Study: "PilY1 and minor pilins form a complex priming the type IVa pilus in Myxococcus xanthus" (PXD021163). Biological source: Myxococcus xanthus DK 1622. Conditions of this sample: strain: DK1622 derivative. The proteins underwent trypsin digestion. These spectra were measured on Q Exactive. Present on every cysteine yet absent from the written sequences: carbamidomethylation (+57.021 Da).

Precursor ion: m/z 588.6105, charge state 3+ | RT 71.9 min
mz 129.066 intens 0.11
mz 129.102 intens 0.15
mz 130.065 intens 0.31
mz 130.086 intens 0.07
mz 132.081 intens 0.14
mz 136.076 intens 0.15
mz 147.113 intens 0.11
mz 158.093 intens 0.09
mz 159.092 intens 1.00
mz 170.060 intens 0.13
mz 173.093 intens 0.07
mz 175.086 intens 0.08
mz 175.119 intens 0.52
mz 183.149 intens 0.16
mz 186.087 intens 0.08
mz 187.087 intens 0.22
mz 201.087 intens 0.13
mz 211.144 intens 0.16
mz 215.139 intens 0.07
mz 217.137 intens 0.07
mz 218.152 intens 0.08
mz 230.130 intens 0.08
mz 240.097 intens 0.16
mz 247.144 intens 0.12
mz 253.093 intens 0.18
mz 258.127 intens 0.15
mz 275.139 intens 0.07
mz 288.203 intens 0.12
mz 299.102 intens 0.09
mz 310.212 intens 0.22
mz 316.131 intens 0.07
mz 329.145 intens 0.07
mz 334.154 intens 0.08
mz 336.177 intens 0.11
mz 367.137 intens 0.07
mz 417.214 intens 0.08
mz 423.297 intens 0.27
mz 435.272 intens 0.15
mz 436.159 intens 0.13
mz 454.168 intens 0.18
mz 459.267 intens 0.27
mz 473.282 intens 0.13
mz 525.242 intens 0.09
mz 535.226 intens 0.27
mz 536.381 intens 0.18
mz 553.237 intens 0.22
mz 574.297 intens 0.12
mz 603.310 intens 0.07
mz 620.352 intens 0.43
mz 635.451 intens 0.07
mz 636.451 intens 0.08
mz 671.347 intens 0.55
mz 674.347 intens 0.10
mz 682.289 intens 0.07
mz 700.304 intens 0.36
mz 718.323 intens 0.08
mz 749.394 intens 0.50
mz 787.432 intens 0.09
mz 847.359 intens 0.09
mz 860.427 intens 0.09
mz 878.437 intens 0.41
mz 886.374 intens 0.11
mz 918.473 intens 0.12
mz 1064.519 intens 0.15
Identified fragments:
175.119	y1 +R
288.203	y2 +L
435.272	y3 +F
620.352	y5 +GQ
749.394	y6 +E
878.437	y7 +E
1064.519	y8 +W
253.093	b2 +HD
367.137	b3 +N
454.168	b4 +S
553.237	b5 +V
700.304	b6 +F
158.093	y1-NH3
860.427	y7-H2O
436.159	b4-H2O
535.226	b5-H2O
682.289	b6-H2O
525.242	a5
186.087	GQ internal
247.144	VF internal
316.131	WE internal
334.154	FW internal
159.092	imm W
Candidate sequences:
  HDNSVFWEEGQFLR: 0.99
Mods: none
Monoisotopic mass: 1762.8063 Da
Mass error: +1.9 ppm
Explained intensity: 49%
Bond coverage: 11 of 13
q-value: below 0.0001
Source protein: 5'-nucleotidase family protein (MXAN_2661, Q1D8Z3)
Protein positions: 379-392
Observed mass: 1762.810 Da
Residues the ladder does not order: H1-D2, G10-Q11
Likely interfering peptide: PIVLIVAEQQPDGNLR [z=3] - b2 211.144, b3 310.212, b4 423.297, y4 459.267, b5 536.381, y5 574.297, b6 635.451, y6 671.347